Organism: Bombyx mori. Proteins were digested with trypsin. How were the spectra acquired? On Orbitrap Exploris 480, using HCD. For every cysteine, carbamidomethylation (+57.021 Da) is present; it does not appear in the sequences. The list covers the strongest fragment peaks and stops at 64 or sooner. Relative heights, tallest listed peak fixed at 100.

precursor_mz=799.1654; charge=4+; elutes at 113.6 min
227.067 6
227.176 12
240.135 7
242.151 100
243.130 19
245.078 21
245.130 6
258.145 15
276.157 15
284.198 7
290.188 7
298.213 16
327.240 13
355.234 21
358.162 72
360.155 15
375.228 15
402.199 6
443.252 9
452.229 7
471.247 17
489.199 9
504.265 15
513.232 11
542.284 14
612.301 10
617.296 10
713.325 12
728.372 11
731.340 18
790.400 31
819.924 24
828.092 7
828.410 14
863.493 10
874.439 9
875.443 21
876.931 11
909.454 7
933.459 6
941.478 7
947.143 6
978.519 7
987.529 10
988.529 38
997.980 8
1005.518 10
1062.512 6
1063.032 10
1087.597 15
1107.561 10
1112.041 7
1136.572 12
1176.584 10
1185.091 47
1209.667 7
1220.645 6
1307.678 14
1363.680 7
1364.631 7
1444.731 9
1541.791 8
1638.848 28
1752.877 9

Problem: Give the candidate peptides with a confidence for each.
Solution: AVALLEDLPFDEKNPPHSIEDFVIEVEK
Est. probability: 99%

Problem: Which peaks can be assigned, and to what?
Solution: y2 276.157, y3 375.228, y4 504.265, y7 863.493, y8 978.519, y9 1107.561, y10 1220.645, y11 1307.678, y12 1444.731, y13 1541.791, y14 1638.848, y14^2 819.924, y15 1752.877, y17^2 1005.518, y18^2 1063.032, y19^2 1136.572, y20^2 1185.091, y20^3 790.400, y21^3 828.092, y23^2 1363.680, y23^3 909.454, y24^3 947.143, b3 242.151, b4 355.234, y2-18 258.145, y20-17^2 1176.584, a4 327.240, int. ED-18 227.067, int. LL 227.176, int. ED 245.078, int. PF 245.130, int. VAL 284.198, int. ALL 298.213, int. LED 358.162, int. PFD 360.155, int. LLED 471.247, int. PFDE 489.199, int. PFDEK 617.296, int. PFDEKN 731.340
Likely co-fragmented peptide: YDNDVLFYIYNR (2+, m/z 797.88): y3 452.229, y5 728.372, y6 875.443, y7 988.529, y8 1087.597